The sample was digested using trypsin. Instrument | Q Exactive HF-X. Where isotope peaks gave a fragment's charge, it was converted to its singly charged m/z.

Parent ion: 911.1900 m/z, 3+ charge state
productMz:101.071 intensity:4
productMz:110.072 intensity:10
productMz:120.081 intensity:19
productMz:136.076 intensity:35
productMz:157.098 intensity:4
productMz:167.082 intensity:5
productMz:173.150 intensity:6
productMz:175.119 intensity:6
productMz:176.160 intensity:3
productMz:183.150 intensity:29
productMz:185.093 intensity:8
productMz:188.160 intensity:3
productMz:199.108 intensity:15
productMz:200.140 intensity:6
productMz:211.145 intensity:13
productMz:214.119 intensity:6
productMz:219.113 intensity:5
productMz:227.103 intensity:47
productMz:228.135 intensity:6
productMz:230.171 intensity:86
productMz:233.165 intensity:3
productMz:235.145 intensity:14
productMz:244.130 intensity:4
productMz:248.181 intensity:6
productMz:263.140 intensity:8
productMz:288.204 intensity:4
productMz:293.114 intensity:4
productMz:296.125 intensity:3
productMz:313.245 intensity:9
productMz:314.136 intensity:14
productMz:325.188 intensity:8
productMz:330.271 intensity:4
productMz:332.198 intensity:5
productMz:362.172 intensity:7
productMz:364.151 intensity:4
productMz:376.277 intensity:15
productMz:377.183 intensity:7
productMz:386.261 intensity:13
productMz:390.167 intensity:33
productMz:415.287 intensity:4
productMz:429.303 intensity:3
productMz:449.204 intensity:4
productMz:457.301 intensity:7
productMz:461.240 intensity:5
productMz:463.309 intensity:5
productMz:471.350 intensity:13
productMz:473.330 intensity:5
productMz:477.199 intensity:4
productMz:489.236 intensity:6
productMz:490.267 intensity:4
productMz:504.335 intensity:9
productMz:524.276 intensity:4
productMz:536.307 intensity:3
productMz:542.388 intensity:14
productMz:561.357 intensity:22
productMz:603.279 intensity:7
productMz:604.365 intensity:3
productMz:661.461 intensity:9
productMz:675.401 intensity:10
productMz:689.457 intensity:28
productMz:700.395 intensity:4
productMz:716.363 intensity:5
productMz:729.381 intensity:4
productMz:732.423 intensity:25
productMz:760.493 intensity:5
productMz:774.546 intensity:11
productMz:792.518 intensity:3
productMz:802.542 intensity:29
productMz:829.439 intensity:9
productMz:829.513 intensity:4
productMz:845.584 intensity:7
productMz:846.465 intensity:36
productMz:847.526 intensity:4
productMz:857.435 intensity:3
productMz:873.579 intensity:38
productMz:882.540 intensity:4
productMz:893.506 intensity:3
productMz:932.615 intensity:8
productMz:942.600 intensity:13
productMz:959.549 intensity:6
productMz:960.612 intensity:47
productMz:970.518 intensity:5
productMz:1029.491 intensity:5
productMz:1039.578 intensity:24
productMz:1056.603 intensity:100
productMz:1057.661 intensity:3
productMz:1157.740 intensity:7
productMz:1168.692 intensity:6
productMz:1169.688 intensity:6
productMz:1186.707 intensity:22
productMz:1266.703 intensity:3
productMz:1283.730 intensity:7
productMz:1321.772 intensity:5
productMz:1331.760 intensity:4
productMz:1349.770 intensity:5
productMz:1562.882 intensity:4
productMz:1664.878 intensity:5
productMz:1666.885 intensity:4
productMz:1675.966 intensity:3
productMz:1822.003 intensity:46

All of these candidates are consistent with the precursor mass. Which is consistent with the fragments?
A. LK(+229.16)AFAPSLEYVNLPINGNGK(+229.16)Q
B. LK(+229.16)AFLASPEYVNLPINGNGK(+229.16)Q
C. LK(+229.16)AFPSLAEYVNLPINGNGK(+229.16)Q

B
Matched b and y ions per candidate: 18 for A, 20 for B and 17 for C.

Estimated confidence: 99%
Marked peaks: 504.335 [y(2)] | 561.357 [y(3)] | 675.401 [y(4)] | 732.423 [y(5)] | 846.465 [y(6)] | 959.549 [y(7)] | 1056.603 [y(8)] | 1169.688 [y(9)] | 1283.730 [y(10)] | 471.350 [b(2)] | 542.388 [b(3)] | 689.457 [b(4)] | 802.542 [b(5)] | 873.579 [b(6)] | 960.612 [b(7)] | 1057.661 [b(8)] | 1186.707 [b(9)] | 1349.770 [b(10)] | 1562.882 [b(12)] | 1675.966 [b(13)] | 829.439 [y(6)-NH3] | 1039.578 [y(8)-NH3] | 1266.703 [y(10)-NH3] | 942.600 [b(7)-H2O] | 1168.692 [b(9)-H2O] | 1331.760 [b(10)-H2O] | 661.461 [a(4)] | 774.546 [a(5)] | 845.584 [a(6)] | 932.615 [a(7)] | 1321.772 [a(10)] | 157.098 [int(SP-CO)] | 167.082 [int(SP-H2O)] | 183.150 [int(LP-CO)] | 185.093 [int(SP)] | 199.108 [int(PE-CO)] | 200.140 [int(NL-CO)] | 211.145 [int(LP)] | 214.119 [int(VN)] | 219.113 [int(AF)] | 227.103 [int(PE)] | 228.135 [int(NL)] | 235.145 [int(YV-CO)] | 263.140 [int(YV)] | 293.114 [int(EY)] | 296.125 [int(SPE-H2O)] | 314.136 [int(SPE)] | 325.188 [int(NLP)] | 332.198 [int(AFL)] | 377.183 [int(YVN)] | 390.167 [int(PEY)] | 415.287 [int(GK(+229.16))] | 429.303 [int(K(+229.16)A)] | 477.199 [int(SPEY)] | 489.236 [int(PEYV)] | 490.267 [int(YVNL)] | 603.279 [int(PEYVN)] | 716.363 [int(PEYVNL)] | 101.071 [immonium Q] | 120.081 [immonium F] | 136.076 [immonium Y] | 230.171 [tag ion]